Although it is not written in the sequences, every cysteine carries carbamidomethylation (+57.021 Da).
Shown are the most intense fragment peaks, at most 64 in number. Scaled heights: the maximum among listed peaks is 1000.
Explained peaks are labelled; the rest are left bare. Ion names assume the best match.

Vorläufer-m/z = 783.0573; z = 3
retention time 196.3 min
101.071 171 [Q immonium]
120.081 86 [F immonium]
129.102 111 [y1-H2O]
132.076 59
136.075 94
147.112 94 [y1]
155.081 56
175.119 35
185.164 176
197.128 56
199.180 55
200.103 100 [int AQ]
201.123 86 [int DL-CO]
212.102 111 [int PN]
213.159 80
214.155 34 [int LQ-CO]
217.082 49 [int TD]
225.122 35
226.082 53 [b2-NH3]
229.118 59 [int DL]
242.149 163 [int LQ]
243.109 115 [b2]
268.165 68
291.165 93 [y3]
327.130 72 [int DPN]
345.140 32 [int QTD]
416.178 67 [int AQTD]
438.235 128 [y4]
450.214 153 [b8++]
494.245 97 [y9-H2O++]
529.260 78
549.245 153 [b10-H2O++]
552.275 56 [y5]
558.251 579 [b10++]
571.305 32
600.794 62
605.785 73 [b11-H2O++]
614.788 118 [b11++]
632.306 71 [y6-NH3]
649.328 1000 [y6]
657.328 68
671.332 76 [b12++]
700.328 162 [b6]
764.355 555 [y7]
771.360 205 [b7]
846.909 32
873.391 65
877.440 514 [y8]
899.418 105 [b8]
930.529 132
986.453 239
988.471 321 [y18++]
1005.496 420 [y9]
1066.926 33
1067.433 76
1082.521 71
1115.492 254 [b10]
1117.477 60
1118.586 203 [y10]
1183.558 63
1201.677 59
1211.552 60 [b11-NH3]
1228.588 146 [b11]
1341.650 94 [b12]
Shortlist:
1. NQKDDVAQTDLLQIDPNFGSK picked at isotope +1 [0.90]
Modified residues: none
Intensity explained: 80%
Cleavages seen: 15 of 20
Protein match: Amino acid transporter heavy chain SLC3A2 (SLC3A2, P08195)
Location: 267-287
Stretches of unproven order: N1-Q2, D4-V6, T9-D10, G19-S20

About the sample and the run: organism=Homo sapiens. The sample: fraction: 04. Digestion: trypsin. Peptide fragmentation: HCD.